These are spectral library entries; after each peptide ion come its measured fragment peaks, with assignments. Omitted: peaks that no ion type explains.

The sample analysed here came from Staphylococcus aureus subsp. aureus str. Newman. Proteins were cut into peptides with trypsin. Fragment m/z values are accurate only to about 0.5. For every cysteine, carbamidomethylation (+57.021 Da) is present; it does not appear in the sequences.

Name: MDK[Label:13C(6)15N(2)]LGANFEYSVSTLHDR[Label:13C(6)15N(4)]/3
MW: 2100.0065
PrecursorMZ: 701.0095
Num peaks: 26
300.16 2 y2
365.16 4 b3-18
383.21 5 b3
437.29 23 y3
478.26 6 b4-18
496.24 20 b4
550.26 10 y4
589.22 10 b10^2+
606.42 29 b6-18
607.30 14 b6-18 M+1
619.03 47 y16^3+
657.35 16 y17^3+
682.06 35 y11^2+ or b12^2+
738.44 62 y6 or b7
774.96 13 y13^2+
803.50 100 y14^2+
837.43 22 y7
860.06 63 y15^2+
924.57 20 y8
958.89 12 b17^2+
985.41 14 y17^2+
1014.59 11 b9
1015.58 5 b9 M+1
1087.65 15 y9
1088.48 3 y9 M+1
1216.61 4 y10
Estimated confidence: very high, 99%

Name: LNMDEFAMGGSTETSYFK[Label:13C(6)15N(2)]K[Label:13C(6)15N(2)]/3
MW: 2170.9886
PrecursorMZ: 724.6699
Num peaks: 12
228.11 4 b2
505.36 5 b9^2+
510.48 5 y8^2+
703.27 53 y13-18^2+ or y13-17^2+
712.18 19 y13^2+
785.66 30 y14^2+
850.18 30 y15^2+
907.69 47 y16^2+
973.23 100 y17^2+
1019.65 20 y8
1020.72 6 y8 M+1
1030.27 27 y18^2+
Estimated confidence: very high, 99%

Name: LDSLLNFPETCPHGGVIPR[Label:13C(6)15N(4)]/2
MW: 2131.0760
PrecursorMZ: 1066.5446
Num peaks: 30
395.28 4 y3
411.26 2 b4-18
656.38 3 b6
665.46 10 y12^2+
738.93 5 y13^2+
786.48 7 b7-17
796.04 6 y14^2+
803.47 8 b7
804.63 3 b7 M+1
842.58 21 y8
843.57 5 y8 M+1
852.61 12 y15^2+
952.76 28 y17^2+
1002.57 16 y9
1003.75 5 y9 M+1
1103.61 7 y10
1104.63 3 y10 M+1
1232.67 3 y11
1311.77 6 y12-18
1312.76 6 y12-17
1329.72 100 y12
1330.73 57 y12 M+1
1476.73 22 y13
1477.73 10 y13 M+1
1590.96 15 y14
1591.96 8 y14 M+1
1737.90 3 b16
1739.00 3 b16 M+1
1851.01 9 b17
1852.09 7 b17 M+1
Estimated confidence: very high, 99%

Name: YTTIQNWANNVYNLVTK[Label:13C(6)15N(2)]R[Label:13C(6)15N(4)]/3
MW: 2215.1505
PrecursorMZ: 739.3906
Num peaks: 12
237.20 2 a2
265.17 2 b2
348.20 7 b3-18
461.35 4 b4-18
620.05 5 y10^2+
651.52 9 y16^3+
655.66 17 y11^2+
805.58 44 y13^2+
860.83 10 y14-18^2+ or y14-17^2+
869.63 90 y14^2+
926.26 38 y15^2+
976.75 100 y16^2+
Estimated confidence: very high, 99%

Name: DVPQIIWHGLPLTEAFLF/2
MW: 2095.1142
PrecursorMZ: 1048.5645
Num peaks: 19
727.48 3 y6
772.49 10 y13^2+
836.14 18 b15^2+
900.53 11 b16-18^2+
909.57 60 b16^2+
937.60 57 y8
941.61 29 y16^2+
957.16 17 b17-18^2+
966.08 74 b17^2+
989.54 3 b8
1159.75 100 b10
1160.80 2 b10 M+1
1244.83 5 y11
1369.83 16 b12
1430.77 4 y12
1471.06 6 b13
1599.97 8 b14
1670.99 12 b15
1818.09 5 b16
Estimated confidence: very high, 99%

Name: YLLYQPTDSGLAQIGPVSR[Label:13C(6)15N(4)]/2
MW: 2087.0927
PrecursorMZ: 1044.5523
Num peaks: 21
507.35 3 y5-18
525.25 16 y5
553.28 3 b4
638.44 6 y6
681.37 9 b5
704.47 6 y14^2+
766.50 7 y7
768.50 5 y15^2+
837.57 6 y8
1007.73 12 y10
1094.69 4 y11
1322.71 3 b12
1407.79 100 y14
1408.92 3 y14 M+1
1433.67 3 b13-17
1450.86 4 b13
1518.79 6 y15-17
1545.84 3 b14-18
1563.84 12 b14
1698.89 3 y16
1817.03 3 b17
Estimated confidence: very high, 99%